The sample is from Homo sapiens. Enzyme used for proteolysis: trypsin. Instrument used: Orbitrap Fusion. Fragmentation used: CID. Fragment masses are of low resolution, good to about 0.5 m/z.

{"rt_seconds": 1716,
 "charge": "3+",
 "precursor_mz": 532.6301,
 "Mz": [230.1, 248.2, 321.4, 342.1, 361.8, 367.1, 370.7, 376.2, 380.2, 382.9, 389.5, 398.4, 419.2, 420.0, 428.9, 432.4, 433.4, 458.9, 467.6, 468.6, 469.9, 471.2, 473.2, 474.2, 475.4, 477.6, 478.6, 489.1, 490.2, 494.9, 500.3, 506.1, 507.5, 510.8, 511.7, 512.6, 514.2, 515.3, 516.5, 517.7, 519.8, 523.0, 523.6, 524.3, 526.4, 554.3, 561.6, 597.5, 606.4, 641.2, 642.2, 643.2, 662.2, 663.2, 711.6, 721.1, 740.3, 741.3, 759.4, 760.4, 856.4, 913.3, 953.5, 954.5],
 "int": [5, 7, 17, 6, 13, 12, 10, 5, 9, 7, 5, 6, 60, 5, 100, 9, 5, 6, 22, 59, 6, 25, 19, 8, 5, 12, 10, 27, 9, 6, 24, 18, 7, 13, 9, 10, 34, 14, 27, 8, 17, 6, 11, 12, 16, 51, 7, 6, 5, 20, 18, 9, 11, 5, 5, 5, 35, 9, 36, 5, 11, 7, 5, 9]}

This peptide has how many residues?
Its length is 13 residues.

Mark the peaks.
662.2  y5
759.4  y6
380.2  y6(2+)
856.4  y7
428.9  y7(2+)
913.3  y8
506.1  y9(2+)
554.3  y10(2+)
489.1  b3
740.3  b6
370.7  b6(2+)
419.2  b7(2+)
467.6  b8(2+)
516.5  b9(2+)
711.6  b12(2+)
471.2  b3-H2O
361.8  b6-H2O(2+)
490.2  b3 13C
663.2  y5 13C
741.3  b6 13C
760.4  y6 13C

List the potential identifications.
(tmt)-TASPPGPPPYGK(ac)R - confident